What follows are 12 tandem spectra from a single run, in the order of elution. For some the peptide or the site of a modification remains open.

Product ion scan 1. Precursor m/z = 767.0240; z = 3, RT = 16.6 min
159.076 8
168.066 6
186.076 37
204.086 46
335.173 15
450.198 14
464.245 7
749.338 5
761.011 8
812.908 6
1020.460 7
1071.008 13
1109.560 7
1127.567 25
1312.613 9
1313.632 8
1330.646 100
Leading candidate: SATGENDRVQGQGHGNQIN(+0.98)GMK (confidence 0.60)
What each peak is: y3 = 335.173 | y4 = 450.198 | y15 2+ = 812.908 | y19 2+ = 1020.460 | y20 2+ = 1071.008 | b2 = 159.076 | precursor-H2O 3+ = 761.011

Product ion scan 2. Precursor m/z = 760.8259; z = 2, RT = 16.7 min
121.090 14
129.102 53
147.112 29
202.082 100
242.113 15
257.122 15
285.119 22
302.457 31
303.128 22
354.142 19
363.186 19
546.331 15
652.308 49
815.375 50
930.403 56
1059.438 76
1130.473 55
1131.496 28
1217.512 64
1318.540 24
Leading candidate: SNTSAEDYSTTSEK via the M+1 peak (confidence 0.99)
Monoisotopic mass: 1518.6322 Da
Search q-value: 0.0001
Stretches of unproven order: S1-N2, S9-T11, S12-E13
What each peak is: y1 = 147.112 | y3 = 363.186 | y6 = 652.308 | y7 = 815.375 | y8 = 930.403 | y9 = 1059.438 | y10 = 1130.473 | y11 = 1217.512 | y12 = 1318.540 | b2 = 202.082 | b3 = 303.128 | y1-H2O = 129.102 | b3-H2O = 285.119

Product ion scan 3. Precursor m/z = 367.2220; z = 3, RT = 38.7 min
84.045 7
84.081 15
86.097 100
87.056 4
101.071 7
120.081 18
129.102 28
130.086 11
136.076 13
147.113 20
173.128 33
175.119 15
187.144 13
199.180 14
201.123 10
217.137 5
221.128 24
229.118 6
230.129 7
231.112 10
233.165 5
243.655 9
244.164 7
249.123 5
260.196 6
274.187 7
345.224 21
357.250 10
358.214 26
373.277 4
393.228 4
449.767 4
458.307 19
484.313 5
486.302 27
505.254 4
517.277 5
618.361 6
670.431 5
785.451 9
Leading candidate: SLIDANKPKL via the M+1 peak (confidence 0.80)
What each peak is: y2 = 260.196 | y3 = 357.250 | y7 = 785.451 | y7 2+ = 393.228 | y8 2+ = 449.767 | b2 = 201.123 | a2 = 173.128 | immonium K-NH3 = 84.081 | immonium L/I = 86.097 | immonium N = 87.056

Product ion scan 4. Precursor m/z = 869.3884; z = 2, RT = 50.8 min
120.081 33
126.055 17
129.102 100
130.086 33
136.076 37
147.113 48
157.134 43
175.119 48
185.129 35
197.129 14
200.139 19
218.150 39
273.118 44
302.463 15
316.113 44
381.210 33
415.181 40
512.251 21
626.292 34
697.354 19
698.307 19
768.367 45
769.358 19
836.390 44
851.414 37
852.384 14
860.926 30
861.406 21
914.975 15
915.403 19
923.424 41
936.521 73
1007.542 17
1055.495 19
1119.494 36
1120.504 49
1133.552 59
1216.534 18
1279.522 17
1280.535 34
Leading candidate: ALSGQC(+57.02)GFM(+15.99)AANMYAK via the M+2 peak (confidence 0.99)
Monoisotopic mass: 1734.7528 Da
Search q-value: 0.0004
Protein match: Coatomer subunit beta (100114081, A0A7M7GBU4)
Protein's organism: Nasonia vitripennis
Stretches of unproven order: A1-L2, S3-Q5, G7-F8
What each peak is: y1 = 147.113 | y2 = 218.150 | y3 = 381.210 | y4 = 512.251 | y5 = 626.292 | y7 = 768.367 | y8 = 915.403 | y10 = 1119.494 | y11 = 1279.522 | b2 = 185.129 | y1-H2O = 129.102 | y1-NH3 = 130.086 | y2-H2O = 200.139 | y10-CH4SO = 1055.495 | a2 = 157.134 | internal SGQ = 273.118 | immonium F = 120.081 | immonium Y = 136.076 | y10 M+1 = 1120.504 | y11 M+1 = 1280.535

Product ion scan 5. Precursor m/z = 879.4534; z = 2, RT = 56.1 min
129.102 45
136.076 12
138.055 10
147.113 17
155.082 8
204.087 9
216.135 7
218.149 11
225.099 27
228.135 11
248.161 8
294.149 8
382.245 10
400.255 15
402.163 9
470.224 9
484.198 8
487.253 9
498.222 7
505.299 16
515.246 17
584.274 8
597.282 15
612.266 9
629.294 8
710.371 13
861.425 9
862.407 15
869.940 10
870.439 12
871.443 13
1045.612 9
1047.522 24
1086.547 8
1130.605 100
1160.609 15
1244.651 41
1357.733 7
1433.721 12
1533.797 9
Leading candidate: HSVC(+57.02)IIGSGNWGSAIAK via the M+1 peak (confidence 0.90)
Monoisotopic mass: 1755.8726 Da
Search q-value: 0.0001
Protein match: Glycerol-3-phosphate dehydrogenase [NAD(+)] (A0A7M7H7T6)
Protein's organism: Nasonia vitripennis
Stretches of unproven order: H1-S2, G7-I15
What each peak is: y1 = 147.113 | y2 = 218.149 | y11 = 1047.522 | y12 = 1160.609 | y14 = 1433.721 | b2 = 225.099 | b4 = 484.198 | b5 = 597.282 | b6 = 710.371 | y1-H2O = 129.102 | precursor-H2O 2+ = 869.940 | precursor-NH3 2+ = 870.439

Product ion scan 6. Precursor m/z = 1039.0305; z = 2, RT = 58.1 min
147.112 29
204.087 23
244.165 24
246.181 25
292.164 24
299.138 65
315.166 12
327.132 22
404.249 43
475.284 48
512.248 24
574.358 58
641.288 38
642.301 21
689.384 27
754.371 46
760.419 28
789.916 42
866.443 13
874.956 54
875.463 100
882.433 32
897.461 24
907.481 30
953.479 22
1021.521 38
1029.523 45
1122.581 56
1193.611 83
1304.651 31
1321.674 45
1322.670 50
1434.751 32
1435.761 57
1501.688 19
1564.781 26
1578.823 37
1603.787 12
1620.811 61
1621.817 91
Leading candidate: YYKGELQATNFADVAGTVK via the M+2 peak (confidence 0.99)
Monoisotopic mass: 2074.0371 Da
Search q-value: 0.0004
Protein match: Serpin domain-containing protein (A0A7M7H4H3)
Protein's organism: Nasonia vitripennis
Stretches of unproven order: G16-T17
What each peak is: y1 = 147.112 | y2 = 246.181 | y4 = 404.249 | y5 = 475.284 | y6 = 574.358 | y7 = 689.384 | y8 = 760.419 | y9 = 907.481 | y10 = 1021.521 | y11 = 1122.581 | y12 = 1193.611 | y13 = 1321.674 | y14 = 1434.751 | y16 = 1620.811 | y17 2+ = 874.956 | b2 = 327.132 | b4 = 512.248 | b5 = 641.288 | b6 = 754.371 | b7 = 882.433 | b8 = 953.479 | b13 = 1501.688 | y13-NH3 = 1304.651 | y16-NH3 = 1603.787 | y17-NH3 2+ = 866.443 | a2 = 299.138 | precursor-NH3 2+ = 1029.523 | internal YK = 292.164 | internal KGE = 315.166 | y17 2+ M+1 = 875.463 | y13 M+1 = 1322.670 | y14 M+1 = 1435.761 | y16 M+1 = 1621.817

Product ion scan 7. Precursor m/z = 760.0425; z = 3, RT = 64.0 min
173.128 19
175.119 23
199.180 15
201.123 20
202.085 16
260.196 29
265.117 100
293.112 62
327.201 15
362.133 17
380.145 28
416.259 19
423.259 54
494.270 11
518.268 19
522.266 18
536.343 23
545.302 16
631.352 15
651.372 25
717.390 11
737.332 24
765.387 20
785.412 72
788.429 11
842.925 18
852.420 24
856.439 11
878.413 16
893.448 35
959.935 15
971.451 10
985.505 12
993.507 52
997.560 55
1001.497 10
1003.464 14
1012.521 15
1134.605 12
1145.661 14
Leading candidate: YESLTDPTKLEAC(+47.98)KDLYIK (confidence 0.85)
Monoisotopic mass: 2277.1086 Da
Protein match: Heat shock protein 83 (A0A7M7GKI1)
Protein's organism: Nasonia vitripennis
Stretches of unproven order: Y1-E2, P7-E11, A12-K14, I18-K19
What each peak is: y2 = 260.196 | y3 = 423.259 | y4 = 536.343 | y5 = 651.372 | y8 = 1001.497 | y13 2+ = 785.412 | y14 2+ = 842.925 | y15 2+ = 893.448 | y17 2+ = 993.507 | b2 = 293.112 | b3 = 380.145 | b3-H2O = 362.133 | a2 = 265.117 | internal SL-CO = 173.128 | internal SL = 201.123 | internal PTK = 327.201

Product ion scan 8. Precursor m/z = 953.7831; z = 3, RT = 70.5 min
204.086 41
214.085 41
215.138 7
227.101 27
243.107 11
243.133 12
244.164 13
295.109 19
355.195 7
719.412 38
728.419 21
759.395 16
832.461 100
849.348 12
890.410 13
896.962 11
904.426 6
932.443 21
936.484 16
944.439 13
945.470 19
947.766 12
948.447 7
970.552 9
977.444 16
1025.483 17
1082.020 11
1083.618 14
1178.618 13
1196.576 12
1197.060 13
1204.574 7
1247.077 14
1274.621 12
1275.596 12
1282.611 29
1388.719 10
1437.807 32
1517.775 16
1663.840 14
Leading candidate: FM(+15.99)ATNDLMTELQKDNIKLDDDSER via the M+1 peak (confidence 0.90)
Monoisotopic mass: 2857.3110 Da
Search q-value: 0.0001
Protein match: TATA-binding protein interacting (TIP20) domain-containing protein (A0A7M7G789)
Protein's organism: Nasonia vitripennis
Stretches of unproven order: F1-M2, N5-D6, M8-D14, N15-I16, L18-R24
What each peak is: y7 = 849.348 | y8 = 977.444 | y10 = 1204.574 | y17 2+ = 1025.483 | y18 2+ = 1082.020 | y20 2+ = 1196.576 | y21 2+ = 1247.077 | y22 2+ = 1282.611 | b2 = 295.109 | b16-H2O 2+ = 932.443 | precursor-NH3 3+ = 947.766

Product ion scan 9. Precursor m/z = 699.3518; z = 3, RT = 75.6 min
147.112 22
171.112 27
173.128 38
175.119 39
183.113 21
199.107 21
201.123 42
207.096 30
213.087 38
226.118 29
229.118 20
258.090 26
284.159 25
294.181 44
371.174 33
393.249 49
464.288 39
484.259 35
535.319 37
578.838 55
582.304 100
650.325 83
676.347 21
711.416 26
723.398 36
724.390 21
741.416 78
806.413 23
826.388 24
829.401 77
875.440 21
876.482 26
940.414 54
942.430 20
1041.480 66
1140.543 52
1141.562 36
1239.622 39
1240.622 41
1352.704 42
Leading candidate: Q(+0.98)DASDLLMSEKEGGVFLVR via the M+1 peak (confidence 0.40)
What each peak is: y1 = 175.119 | y8 = 876.482 | y12 2+ = 676.347 | y13-NH3 2+ = 724.390

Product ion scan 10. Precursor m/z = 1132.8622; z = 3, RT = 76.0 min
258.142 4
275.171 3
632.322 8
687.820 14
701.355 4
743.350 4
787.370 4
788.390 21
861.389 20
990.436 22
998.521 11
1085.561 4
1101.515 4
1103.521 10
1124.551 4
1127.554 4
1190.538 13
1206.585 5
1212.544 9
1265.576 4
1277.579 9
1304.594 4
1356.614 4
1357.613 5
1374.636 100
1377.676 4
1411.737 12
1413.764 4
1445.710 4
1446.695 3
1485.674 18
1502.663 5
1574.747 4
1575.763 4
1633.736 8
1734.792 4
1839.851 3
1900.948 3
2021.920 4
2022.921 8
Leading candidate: LTGKDWSPLSC(+57.02)TVESTMQPSSIEGGDDLEQK via the M+1 peak (confidence 0.99)
Monoisotopic mass: 3394.5545 Da
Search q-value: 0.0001
Protein match: Bifunctional glutamate/proline--tRNA ligase (A0A7M7QFY7)
Protein's organism: Nasonia vitripennis
Stretches of unproven order: L1-D5, P8-L9, C11-V13, M17-Q18, G24-D26, D27-E29, Q30-K31
What each peak is: y2 = 275.171 | y5 = 632.322 | y8 = 861.389 | y9 = 990.436 | y10 = 1103.521 | y11 = 1190.538 | y12 = 1277.579 | y13 = 1374.636 | y13 2+ = 687.820 | y15 = 1633.736 | y16 = 1734.792 | y24 2+ = 1304.594 | b5 2+ = 258.142 | b6 = 701.355 | b7 = 788.390 | b9 = 998.521 | b10 = 1085.561 | b13 = 1445.710 | b14 = 1574.747 | b18 = 2021.920 | y13-H2O = 1356.614 | y13-NH3 = 1357.613 | y14-NH3 = 1485.674 | b14 M+1 = 1575.763 | b18 M+1 = 2022.921

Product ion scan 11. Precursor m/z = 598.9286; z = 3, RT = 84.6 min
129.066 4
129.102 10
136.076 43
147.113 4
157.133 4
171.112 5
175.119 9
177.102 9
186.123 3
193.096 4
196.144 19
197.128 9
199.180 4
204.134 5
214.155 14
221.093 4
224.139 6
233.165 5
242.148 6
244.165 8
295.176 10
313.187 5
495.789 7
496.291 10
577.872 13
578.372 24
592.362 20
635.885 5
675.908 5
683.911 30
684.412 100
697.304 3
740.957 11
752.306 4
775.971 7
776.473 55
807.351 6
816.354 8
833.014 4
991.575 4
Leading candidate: YGYFADGGLFVTFDGK plus a calcium ion in place of two protons (+37.947 Da), site not determined (confidence 0.40)
What each peak is: y1 = 147.113 | y2 = 204.134 | y15 2+ = 816.354 | b2 = 221.093 | y1-H2O = 129.102 | y2-H2O = 186.123 | y13-H2O 2+ = 697.304 | y15-H2O 2+ = 807.351 | a2 = 193.096 | immonium Y = 136.076

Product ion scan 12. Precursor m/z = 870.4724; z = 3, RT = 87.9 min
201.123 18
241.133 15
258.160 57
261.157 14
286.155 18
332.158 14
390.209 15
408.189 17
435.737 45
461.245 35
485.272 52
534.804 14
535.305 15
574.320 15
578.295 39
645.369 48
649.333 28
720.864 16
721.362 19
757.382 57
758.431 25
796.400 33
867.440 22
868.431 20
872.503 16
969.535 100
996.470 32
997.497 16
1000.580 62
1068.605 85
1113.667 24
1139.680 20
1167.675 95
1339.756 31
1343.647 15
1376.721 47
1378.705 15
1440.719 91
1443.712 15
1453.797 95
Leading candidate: VRGSEEVIVVVPSFLEAFAGLM(+15.99)NK via the M+2 peak (confidence 0.99)
Monoisotopic mass: 2606.3778 Da
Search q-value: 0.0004
Protein match: Membrane metallo-endopeptidase-like 1 (A0A7M7H6E2)
Protein's organism: Nasonia vitripennis
Stretches of unproven order: V1-V7, P12-L15, G20-L21, N23-K24
What each peak is: y2 = 261.157 | y3 = 408.189 | y5 = 578.295 | y6 = 649.333 | y7 = 796.400 | y8 = 867.440 | y9 = 996.470 | y13 = 1440.719 | y13 2+ = 720.864 | b7 = 757.382 | b8 2+ = 435.737 | b9 = 969.535 | b9 2+ = 485.272 | b10 = 1068.605 | b10 2+ = 534.804 | b11 = 1167.675 | y13-CH4SO = 1376.721 | a11 = 1139.680 | internal PSF = 332.158 | b10 2+ M+1 = 535.305 | y13 2+ M+1 = 721.362

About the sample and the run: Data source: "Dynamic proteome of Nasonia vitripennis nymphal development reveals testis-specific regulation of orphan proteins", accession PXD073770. Source species: Nasonia vitripennis. Enzyme: trypsin. Tandem mass spectra were obtained on Q Exactive HF.